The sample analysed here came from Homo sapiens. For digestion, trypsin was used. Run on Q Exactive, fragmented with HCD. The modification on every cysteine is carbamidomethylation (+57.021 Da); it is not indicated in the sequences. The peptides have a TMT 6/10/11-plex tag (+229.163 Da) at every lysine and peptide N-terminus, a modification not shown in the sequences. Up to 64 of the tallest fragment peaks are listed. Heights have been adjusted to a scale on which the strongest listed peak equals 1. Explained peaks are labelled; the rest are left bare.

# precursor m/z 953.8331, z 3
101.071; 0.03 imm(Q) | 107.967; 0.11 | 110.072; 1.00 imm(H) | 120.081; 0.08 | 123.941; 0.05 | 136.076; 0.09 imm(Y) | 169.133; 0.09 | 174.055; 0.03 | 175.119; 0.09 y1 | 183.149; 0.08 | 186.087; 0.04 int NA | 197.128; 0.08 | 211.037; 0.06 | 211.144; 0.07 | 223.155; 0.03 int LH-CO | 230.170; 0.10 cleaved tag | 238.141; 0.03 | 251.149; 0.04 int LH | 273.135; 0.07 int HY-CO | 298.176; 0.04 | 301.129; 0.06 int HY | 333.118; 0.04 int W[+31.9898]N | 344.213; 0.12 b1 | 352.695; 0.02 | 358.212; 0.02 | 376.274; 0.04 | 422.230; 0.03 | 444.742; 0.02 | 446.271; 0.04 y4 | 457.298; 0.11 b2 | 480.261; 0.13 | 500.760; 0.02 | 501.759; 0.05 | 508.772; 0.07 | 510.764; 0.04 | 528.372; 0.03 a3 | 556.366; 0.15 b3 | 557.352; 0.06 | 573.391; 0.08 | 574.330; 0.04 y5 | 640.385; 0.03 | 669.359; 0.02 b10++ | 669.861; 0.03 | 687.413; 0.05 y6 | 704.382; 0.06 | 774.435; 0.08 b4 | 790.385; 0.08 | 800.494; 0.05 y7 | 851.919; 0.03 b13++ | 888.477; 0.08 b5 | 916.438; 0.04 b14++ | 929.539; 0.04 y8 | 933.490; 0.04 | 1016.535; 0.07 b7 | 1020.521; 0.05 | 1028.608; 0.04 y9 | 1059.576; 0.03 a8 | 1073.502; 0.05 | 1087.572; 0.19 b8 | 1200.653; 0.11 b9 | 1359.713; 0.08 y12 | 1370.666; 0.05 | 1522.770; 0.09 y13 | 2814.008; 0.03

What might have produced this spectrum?
NLVW[+31.9898]NAGALHYSDEVEIIQGLTR
Confidence in the match: 90%

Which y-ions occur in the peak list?
y1, y4, y5, y6, y7, y8, y9, y12 and y13.

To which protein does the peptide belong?
Collagen alpha-1(VI) chain (COL6A1, P12109), residues 83 to 105.

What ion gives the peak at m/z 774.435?
m/z 774.435 is b4: the first 4 residues (NLVW), charge 1+.